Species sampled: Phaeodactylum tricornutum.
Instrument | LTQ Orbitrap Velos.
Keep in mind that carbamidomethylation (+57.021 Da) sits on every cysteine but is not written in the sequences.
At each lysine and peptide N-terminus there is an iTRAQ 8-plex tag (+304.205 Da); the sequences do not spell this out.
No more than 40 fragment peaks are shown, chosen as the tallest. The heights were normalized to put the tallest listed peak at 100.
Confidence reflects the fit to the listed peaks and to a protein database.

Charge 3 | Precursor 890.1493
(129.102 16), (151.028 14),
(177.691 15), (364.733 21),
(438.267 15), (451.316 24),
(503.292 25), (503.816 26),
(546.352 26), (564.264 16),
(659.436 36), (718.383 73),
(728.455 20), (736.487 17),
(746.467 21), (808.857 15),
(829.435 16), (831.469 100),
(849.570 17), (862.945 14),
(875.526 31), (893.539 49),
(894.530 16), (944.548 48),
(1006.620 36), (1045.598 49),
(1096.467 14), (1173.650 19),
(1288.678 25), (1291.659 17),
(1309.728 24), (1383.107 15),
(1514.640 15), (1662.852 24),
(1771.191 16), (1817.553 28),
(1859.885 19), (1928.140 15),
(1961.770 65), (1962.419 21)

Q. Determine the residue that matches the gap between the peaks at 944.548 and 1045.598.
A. For a gap of 101.050, the match is threonine (T), with residue mass 101.048.

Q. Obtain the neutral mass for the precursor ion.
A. 2667.426 Da [(m/z − 1.00728) × 3].

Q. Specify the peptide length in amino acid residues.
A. 22 amino acid residues.

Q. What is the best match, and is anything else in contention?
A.
1. GIAISFISSEADQTILSQIQSR [0.99]

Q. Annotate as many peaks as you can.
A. 503.292 y4, 546.352 b3, 659.436 b4, 718.383 y6, 728.455 b5-H2O, 746.467 b5, 831.469 y7, 875.526 b6-H2O, 893.539 b6, 894.530 b6 13C, 944.548 y8, 1006.620 b7, 1045.598 y9, 1173.650 y10, 1288.678 y11, 1309.728 b10